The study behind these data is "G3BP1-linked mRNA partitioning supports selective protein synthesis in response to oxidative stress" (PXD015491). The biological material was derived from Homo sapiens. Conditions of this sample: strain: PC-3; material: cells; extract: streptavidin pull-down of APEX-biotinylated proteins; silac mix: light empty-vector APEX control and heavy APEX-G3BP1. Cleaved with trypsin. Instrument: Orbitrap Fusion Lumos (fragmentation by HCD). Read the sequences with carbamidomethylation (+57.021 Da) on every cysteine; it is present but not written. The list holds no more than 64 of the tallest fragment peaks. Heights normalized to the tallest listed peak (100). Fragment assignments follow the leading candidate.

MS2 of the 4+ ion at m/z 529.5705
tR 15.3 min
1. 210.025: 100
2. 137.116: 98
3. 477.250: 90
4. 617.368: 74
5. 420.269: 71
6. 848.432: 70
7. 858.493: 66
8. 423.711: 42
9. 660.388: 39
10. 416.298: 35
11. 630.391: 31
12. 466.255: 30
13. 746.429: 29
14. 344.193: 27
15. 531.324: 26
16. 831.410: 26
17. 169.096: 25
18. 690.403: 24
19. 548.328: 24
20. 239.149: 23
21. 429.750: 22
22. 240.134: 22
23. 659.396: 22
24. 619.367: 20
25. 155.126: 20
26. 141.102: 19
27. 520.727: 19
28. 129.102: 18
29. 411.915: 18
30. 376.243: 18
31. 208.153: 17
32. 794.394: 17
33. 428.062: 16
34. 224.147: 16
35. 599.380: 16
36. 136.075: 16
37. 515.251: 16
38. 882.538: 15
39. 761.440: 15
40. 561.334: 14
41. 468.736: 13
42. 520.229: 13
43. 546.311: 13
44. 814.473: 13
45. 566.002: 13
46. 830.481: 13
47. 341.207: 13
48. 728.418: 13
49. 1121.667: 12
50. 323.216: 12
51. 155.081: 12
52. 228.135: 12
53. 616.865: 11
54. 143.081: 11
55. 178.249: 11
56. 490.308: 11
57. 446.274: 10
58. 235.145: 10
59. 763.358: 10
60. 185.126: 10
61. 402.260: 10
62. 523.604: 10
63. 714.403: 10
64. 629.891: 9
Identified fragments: 137.116 -> y1-H2O | 155.126 -> y1 | 208.153 -> y2-H2O | 240.134 -> internal PAA | 323.216 -> y3 | 376.243 -> internal K(+8)PAA | 402.260 -> y4-H2O | 411.915 -> y14(3+) | 420.269 -> y4 | 429.750 -> y10(2+) | 546.311 -> b6 | 548.328 -> y6 | 561.334 -> b12(2+) | 566.002 -> b19(3+) | 617.368 -> y14(2+) | 619.367 -> y7 | 659.396 -> b7 | 660.388 -> y22(3+) | 690.403 -> y8 | 728.418 -> b8-H2O | 746.429 -> b8 | 761.440 -> y9 | 858.493 -> y10 | 882.538 -> b9 | 1121.667 -> b12
Sequence: K(+8)PAGPSISK(+8)PAAK(+8)PAAAGAPPAK(+8) (0.99)
Modifications: a heavy SILAC label on K1, a heavy SILAC label on K9, a heavy SILAC label on K13 and a heavy SILAC label on K23 | Monoisotopic mass: 2114.2518 Da | Share of listed intensity explained: 44% | Cleavages seen: 14 of 22 | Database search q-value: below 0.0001 | Organism: Homo sapiens | Precursor neutral mass: 2114.253 Da | Order not shown by the fragments: P2-S6, P10-A12, G18-A19, P21-A22